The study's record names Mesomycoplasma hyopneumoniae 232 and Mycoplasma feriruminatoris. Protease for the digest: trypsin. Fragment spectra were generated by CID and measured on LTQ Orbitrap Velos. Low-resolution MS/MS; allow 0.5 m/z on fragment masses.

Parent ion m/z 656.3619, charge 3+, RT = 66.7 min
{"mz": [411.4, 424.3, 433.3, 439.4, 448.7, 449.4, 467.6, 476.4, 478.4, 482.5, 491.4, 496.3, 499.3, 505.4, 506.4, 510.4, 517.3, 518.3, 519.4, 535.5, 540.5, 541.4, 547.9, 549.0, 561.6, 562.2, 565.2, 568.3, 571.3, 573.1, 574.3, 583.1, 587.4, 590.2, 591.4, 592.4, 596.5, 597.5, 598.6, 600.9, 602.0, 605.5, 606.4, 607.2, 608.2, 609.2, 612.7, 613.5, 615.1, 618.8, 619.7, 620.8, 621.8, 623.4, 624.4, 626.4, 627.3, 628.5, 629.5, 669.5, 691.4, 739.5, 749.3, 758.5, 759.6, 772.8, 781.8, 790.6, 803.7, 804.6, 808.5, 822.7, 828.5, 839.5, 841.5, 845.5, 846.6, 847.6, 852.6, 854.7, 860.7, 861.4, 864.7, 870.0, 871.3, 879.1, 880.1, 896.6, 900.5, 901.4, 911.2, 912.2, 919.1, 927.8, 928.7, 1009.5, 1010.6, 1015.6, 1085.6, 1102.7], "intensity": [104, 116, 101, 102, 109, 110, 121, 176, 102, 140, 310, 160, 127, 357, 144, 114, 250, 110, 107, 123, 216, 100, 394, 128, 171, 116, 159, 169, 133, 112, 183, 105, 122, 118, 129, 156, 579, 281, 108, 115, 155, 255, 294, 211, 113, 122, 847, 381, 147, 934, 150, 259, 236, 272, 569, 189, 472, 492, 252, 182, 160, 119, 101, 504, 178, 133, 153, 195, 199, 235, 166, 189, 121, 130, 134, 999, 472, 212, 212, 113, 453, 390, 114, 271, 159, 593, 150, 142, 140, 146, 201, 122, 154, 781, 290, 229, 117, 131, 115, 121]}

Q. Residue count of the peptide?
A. The peptide is 18 residues long.

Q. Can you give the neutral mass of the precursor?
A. The m/z less the proton mass (1.00728), all multiplied by 3, is 1966.064 Da.

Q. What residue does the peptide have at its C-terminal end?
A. K, lysine.

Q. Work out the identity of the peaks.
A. [(517.3, "y4"), (758.5, "y6"), (845.5, "y7"), (1015.6, "y9"), (1102.7, "y10"), (822.7, "y15^2"), (879.1, "y16^2"), (927.8, "y17^2"), (618.8, "y17^3"), (1009.5, "b10"), (505.4, "b10^2"), (605.5, "b12^2"), (790.6, "b15^2"), (911.2, "b17^2"), (596.5, "b12-H2O^2"), (518.3, "y4 iso1"), (759.6, "y6 iso1"), (846.6, "y7 iso1"), (1010.6, "b10 iso1")]

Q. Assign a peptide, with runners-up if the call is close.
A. {"IPLVM[Oxidation]HGTSGLSIQEIQK": "99%"}